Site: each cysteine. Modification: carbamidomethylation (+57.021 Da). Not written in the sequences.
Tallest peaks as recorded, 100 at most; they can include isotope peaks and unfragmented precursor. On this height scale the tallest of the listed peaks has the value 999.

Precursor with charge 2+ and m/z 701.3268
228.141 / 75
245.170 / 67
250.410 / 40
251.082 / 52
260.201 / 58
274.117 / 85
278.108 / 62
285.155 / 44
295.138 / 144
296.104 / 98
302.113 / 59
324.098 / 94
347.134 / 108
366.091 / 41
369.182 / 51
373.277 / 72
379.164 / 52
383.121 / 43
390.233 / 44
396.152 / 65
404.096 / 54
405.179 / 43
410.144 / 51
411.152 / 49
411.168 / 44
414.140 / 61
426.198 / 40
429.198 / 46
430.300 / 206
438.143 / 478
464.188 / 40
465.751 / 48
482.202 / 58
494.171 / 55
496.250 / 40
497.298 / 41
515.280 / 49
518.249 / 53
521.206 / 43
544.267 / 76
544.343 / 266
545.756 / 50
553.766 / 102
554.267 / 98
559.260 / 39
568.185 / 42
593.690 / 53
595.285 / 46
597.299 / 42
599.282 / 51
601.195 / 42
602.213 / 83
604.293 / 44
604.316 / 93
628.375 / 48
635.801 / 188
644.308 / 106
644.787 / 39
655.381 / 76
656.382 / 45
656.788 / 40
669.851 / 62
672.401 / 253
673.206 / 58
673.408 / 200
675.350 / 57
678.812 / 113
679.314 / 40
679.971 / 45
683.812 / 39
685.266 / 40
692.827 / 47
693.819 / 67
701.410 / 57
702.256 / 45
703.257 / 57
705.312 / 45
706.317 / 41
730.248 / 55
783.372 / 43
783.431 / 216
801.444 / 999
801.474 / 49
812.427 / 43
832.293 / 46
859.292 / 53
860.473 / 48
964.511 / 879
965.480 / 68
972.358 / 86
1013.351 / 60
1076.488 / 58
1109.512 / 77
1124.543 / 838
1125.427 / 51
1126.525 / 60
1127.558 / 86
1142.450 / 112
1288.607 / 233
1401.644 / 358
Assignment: GGYCYEQNGLLK
Est. probability: 0.99
Modifications: only the fixed ones | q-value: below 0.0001 | Taxon: Caulobacter vibrioides | Residues the ladder does not order: L11-K12
What each peak is: 260.201 -> y2, 278.108 -> b3, 285.155 -> internal NGL, 296.104 -> internal YC-CO, 324.098 -> internal YC, 373.277 -> y3, 430.300 -> y4, 438.143 -> b4, 544.343 -> y5, 553.766 -> y9-H2O++, 554.267 -> y9-H2O++ M+1, 601.195 -> b5, 635.801 -> y10-NH3++, 644.308 -> y10++, 655.381 -> y6-NH3, 656.382 -> y6-NH3 M+1, 672.401 -> y6, 673.408 -> y6 M+1, 692.827 -> precursor-NH3++, 702.256 -> a6, 730.248 -> b6, 783.431 -> y7-H2O, 801.444 -> y7, 964.511 -> y8, 972.358 -> b8, 1124.543 -> y9, 1125.427 -> b10-NH3, 1142.450 -> b10, 1401.644 -> precursor

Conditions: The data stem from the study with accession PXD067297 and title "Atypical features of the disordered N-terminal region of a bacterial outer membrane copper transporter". The sample was obtained from Caulobacter vibrioides NA1000. Protease: trypsin. The peptides were measured on timsTOF Pro.